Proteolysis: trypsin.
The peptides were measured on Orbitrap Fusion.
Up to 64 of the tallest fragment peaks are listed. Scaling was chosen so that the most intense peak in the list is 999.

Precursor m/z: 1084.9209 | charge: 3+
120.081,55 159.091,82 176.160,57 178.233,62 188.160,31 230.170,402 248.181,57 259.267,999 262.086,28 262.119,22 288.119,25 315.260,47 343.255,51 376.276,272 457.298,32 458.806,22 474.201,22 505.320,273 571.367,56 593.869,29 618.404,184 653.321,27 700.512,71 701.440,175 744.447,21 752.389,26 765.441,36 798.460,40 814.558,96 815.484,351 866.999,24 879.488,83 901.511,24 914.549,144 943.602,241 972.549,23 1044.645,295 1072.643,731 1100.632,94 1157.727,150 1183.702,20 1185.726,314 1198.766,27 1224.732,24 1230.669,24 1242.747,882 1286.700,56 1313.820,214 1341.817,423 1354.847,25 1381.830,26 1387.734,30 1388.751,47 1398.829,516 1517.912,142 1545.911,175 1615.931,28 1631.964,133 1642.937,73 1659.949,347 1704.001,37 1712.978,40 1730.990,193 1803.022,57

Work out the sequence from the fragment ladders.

The neutral mass calculated from the precursor m/z 1084.9209 and charge 3+ is 3251.741 Da.

Series: y; read from: C-terminus; start: water plus a proton (19.018):
y1 376.276: +357.258 = K(+229.16)
y2 505.320: +129.044 = E
y3 618.404: +113.084 = L/I
y4 765.441: +147.037 = M(+15.99)
y5 879.488: +114.047 = N
The whole peptide (MH+) lies 2373.26 above the last y ion, matching an unresolved gap

Starting from a proton (1.007), the b series reads from the N-terminus:
b1 343.255: +342.248 = L/I with the terminal +229.16
b2 700.512: +357.257 = K(+229.16)
b3 814.558: +114.046 = N
b4 943.602: +129.044 = E
b5 1072.643: +129.041 = E
b6 1185.726: +113.083 = L/I
b7 1242.747: +57.021 = G
b8 1341.817: +99.070 = V
b9 1398.829: +57.012 = G
b10 1545.911: +147.082 = F
b11 1659.949: +114.038 = N
b12 1730.990: +71.041 = A

Between the cleavages of b 1730.990 and y 879.488, by the precursor mass: 643.28 = an unresolved gap

From these steps alone: [+229.1629]-LK[+229.1629]NEELGVGFNA(643.28 Da)NM[+15.9949]LEK[+229.1629]. Each L may be isoleucine.

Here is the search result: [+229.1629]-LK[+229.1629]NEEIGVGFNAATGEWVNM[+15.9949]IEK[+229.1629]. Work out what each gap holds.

643.28 Da is ATGEWV, whose residues add up to 643.297.
Its calculated mass is 3251.747 Da, and the precursor gives 3251.741.

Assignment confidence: 99%
Marked peaks:
y1 376.276
y2 505.320
y3 618.404
y4 765.441
y5 879.488
b1 343.255
b2 700.512
b3 814.558
b4 943.602
b5 1072.643
b6 1185.726
b7 1242.747
b8 1341.817
b9 1398.829
b10 1545.911
b11 1659.949
b12 1730.990
b13++ 901.511
y4-CH4SO 701.440
y5-CH4SO 815.484
y6-CH4SO 914.549
y7-CH4SO 1100.632
y9-CH4SO 1286.700
b7-H2O 1224.732
b11-NH3 1642.937
b12-H2O 1712.978
a1 315.260
a5 1044.645
a6 1157.727
a8 1313.820
a10 1517.912
a11 1631.964
int NM[+15.9949] 262.086
int FN 262.119
int TGE 288.119
int TGEW 474.201
immonium F 120.081
immonium W 159.091
tag ion 230.170